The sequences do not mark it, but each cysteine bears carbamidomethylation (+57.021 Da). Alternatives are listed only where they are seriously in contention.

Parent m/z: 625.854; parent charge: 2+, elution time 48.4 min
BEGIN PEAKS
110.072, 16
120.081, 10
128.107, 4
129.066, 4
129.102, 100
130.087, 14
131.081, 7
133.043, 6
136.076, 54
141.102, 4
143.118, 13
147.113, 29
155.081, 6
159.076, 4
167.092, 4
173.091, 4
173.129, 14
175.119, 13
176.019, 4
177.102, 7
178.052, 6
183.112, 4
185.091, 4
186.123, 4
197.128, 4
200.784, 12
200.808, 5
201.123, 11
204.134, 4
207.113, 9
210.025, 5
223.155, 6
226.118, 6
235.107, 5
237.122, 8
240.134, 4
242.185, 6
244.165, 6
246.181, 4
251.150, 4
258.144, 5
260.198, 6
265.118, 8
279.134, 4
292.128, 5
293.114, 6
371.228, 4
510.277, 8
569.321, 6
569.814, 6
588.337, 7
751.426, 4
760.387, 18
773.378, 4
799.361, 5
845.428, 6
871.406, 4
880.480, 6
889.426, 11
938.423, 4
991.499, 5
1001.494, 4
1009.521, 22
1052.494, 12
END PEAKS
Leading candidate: LKEEYQSLIK [high]
Chemical formula: C57H95N13O18; Explained intensity: 43%; Bond coverage: 6 of 9; Source protein: Ubiquitin-fold modifier-conjugating enzyme 1 (GEV33_014357, A0A8J6GYG4); Residues the ladder does not order: Y5-L8
Interpreted peaks: y1-H2O = 129.102 | y1-NH3 = 130.087 | Imm-Y = 136.076 | y1 = 147.113 | b2 = 242.185 | y2 = 260.198 | b3 = 371.228 | y9++ = 569.321 | y6 = 751.426 | b6-H2O = 773.378 | y7 = 880.480 | b8 = 991.499 | y8 = 1009.521
Probably co-isolated: VTYEGDGGDLVK [z=2] - b2 = 201.123 | y2 = 246.181 | y6 = 588.337 | y8 = 760.387 | y9 = 889.426 | y10 = 1052.494

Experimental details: The sample analysed here came from Tenebrio molitor. Experimental condition: material: ovary; time: 1 days post-eclosion. Protease for the digest: trypsin. MS/MS on Q Exactive HF, fragmentation by HCD.